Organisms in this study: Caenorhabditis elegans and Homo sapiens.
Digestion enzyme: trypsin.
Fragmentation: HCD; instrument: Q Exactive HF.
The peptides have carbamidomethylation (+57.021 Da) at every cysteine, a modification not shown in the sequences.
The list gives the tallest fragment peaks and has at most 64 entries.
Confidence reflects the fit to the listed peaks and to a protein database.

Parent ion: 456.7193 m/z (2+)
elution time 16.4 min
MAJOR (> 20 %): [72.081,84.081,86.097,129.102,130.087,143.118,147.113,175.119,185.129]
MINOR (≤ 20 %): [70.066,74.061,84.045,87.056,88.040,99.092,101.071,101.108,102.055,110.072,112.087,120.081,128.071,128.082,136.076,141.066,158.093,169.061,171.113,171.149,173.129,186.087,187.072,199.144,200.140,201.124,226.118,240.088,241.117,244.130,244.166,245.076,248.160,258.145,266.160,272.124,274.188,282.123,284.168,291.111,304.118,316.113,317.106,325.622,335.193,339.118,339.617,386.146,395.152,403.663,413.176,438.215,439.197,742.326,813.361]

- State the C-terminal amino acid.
  K, lysine.

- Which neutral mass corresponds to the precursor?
  911.424 Da, the result of (m/z minus 1.00728) times 2.

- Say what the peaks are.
  72.081 [immonium V] | 74.061 [immonium T] | 84.045 [immonium E-H2O] | 84.081 [immonium K-NH3] | 88.040 [immonium D] | 101.108 [immonium K] | 102.055 [immonium E] | 129.102 [y1-H2O] | 130.087 [y1-NH3] | 136.076 [immonium Y] | 143.118 [a2] | 147.113 [y1] | 171.113 [b2] | 241.117 [y4-NH3^2] | 248.160 [y2] | 258.145 [a3] | 316.113 [internal ADE] | 335.193 [y3] | 742.326 [y6] | 813.361 [y7]

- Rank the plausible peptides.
  VADEYSTK
How sure: 99%
Alternative assignments: none close

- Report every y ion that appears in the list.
  y1, y2, y3, y6 and y7.

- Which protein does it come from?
  Staphylococcal nuclease domain-containing protein 1 (tsn-1, Q19328, Caenorhabditis elegans), residues 143 to 150.

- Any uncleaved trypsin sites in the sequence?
  No.

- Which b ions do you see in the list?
  b2.